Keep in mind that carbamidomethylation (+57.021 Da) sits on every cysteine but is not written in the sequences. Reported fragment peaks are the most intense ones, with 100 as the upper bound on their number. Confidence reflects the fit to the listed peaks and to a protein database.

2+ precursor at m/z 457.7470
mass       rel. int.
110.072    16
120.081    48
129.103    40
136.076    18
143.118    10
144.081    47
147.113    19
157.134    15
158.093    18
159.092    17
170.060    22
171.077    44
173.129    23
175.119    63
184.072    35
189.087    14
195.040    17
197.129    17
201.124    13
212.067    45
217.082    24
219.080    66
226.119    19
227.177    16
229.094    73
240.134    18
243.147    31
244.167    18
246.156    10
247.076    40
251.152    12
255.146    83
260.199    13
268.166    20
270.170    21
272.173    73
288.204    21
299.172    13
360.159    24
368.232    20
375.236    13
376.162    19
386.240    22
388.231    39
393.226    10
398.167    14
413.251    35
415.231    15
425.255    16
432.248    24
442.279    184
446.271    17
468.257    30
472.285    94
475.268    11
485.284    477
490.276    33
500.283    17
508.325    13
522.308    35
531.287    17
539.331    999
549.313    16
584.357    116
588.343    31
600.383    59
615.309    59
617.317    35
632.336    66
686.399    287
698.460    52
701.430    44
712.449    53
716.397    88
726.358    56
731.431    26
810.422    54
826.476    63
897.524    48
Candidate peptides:
#1 NNFPGLPR [0.99]
Calculated monoisotopic mass: 913.4770 Da | Intensity explained: 45% | Source protein: SRS29A (BN1205_022090, B9Q4G2) | Residues: 154-161 | Taxon: Toxoplasma gondii | Order taken from the database: G5-L6
Ions assigned: y5 (539.331), y6 (686.399), y4 (442.279), y2-NH3 (255.146), b2 (229.094), y2 (272.173), y1 (175.119), immonium F (120.081), b2-NH3 (212.067), y5-NH3 (522.308), y5²⁺ (270.170), int PGL (268.166), y3-NH3 (368.232), b3 (376.162), y1-NH3 (158.093), y4-NH3 (425.255)

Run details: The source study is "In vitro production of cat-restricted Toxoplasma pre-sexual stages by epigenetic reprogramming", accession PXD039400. Organisms in this study: Homo sapiens and Toxoplasma gondii RH. Experimental condition: strain: RH AP2XII-1 mAID / AP2XI-2 mAID; material: infected human foreskin fibroblast cells; genotype: AP2XII-1 and AP2XI-2 conditional double knockdown (auxin-inducible degron); treatment: indole-3-acetic acid (AP2 depletion); time: 48 h; medium: DMEM with 10% fetal bovine serum. Protease used: trypsin. Data were collected on Q Exactive HF.